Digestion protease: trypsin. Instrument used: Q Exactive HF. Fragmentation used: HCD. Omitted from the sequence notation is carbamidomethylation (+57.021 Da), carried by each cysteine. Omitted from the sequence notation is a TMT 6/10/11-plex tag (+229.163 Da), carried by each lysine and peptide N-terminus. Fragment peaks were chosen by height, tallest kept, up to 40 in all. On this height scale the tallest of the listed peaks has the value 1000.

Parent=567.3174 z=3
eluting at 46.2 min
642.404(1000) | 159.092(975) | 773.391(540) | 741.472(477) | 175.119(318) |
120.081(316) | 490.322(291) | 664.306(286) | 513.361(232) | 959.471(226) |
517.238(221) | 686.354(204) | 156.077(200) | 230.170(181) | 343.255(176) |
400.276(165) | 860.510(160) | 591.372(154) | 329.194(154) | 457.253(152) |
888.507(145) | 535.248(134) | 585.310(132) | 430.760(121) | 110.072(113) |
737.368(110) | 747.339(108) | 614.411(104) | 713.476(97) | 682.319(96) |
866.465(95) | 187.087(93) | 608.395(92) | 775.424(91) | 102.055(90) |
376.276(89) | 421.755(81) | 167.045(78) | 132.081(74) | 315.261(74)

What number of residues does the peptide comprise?
Residues: 13.

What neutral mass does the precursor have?
Neutral mass: 1698.930 Da; formula: (m/z − 1.00728) × 3.

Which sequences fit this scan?
GILEVWSTQQGPR [0.98]

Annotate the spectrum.
b(4)	642.404
imm W	159.092
y(7)	773.391
b(5)	741.472
y(1)	175.119
b(3)	513.361
y(8)	959.471
y(6)	686.354
intact tag	230.170
b(2)	400.276
y(3)	329.194
y(4)	457.253
y(5)	585.310
a(4)	614.411
a(5)	713.476
imm E	102.055

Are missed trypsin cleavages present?
Missed sites: 0.

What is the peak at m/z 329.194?
m/z 329.194 represents y(3), namely the last 3 residues (GPR), charge 1+.